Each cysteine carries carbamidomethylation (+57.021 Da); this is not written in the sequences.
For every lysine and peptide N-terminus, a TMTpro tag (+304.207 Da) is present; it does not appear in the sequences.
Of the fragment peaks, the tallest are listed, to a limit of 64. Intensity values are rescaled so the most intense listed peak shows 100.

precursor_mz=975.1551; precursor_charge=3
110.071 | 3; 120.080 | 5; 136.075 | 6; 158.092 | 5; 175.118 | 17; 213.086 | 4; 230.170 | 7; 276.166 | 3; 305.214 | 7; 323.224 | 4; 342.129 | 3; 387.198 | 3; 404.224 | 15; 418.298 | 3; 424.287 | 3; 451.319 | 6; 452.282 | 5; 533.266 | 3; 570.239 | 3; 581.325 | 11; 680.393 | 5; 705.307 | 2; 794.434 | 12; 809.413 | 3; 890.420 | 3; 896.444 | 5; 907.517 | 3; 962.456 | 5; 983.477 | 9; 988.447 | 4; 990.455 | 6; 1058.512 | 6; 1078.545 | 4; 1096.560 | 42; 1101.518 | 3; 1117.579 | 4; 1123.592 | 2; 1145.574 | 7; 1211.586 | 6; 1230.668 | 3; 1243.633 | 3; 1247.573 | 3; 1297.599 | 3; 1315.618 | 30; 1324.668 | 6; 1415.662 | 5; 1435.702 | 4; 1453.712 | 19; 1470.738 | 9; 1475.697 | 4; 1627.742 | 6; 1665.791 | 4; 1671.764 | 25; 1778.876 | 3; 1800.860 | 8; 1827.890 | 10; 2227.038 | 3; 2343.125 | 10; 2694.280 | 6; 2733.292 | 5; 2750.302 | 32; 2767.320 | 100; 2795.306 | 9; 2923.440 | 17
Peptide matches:
1. FEVNISELPDEIDISSYIEQTR and a sodium ion in place of a proton (+21.982 Da), position not fixed by the fragments [fairly high]
Source protein: Spliceosome RNA helicase Ddx39b (Ddx39b, Q9Z1N5)
Position in protein: 407-428
Observed mass: 2922.443 Da
Fragment assignments: 175.118 y1 | 276.166 y2 | 404.224 y3 | 533.266 y4 | 809.413 y6 | 896.444 y7 | 983.477 y8 | 1096.560 y9 | 1211.586 y10 | 1324.668 y11 | 1453.712 y12 | 1665.791 y14 | 1778.876 y15 | 2343.125 y20 | 452.282 b1 | 581.325 b2 | 680.393 b3 | 794.434 b4 | 907.517 b5 | 1145.574 b7 | 1470.738 b10 | 1827.890 b13 | 158.092 y1-NH3 | 387.198 y3-NH3 | 1078.545 y9-H2O | 1435.702 y12-H2O | 2227.038 y19-NH3 | 424.287 a1 | 1117.579 a7 | 2923.440 p | 213.086 internal PD | 342.129 internal PDE | 570.239 internal PDEID | 120.080 immonium F | 136.075 immonium Y | 305.214 cleaved tag

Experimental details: The biological source of the sample is Mus musculus. Conditions of this sample: material: chondrocytes; extract: total protein (unenriched); fraction: 10. Digestion of the proteins employed trypsin. Tandem mass spectra were obtained on Orbitrap Fusion Lumos.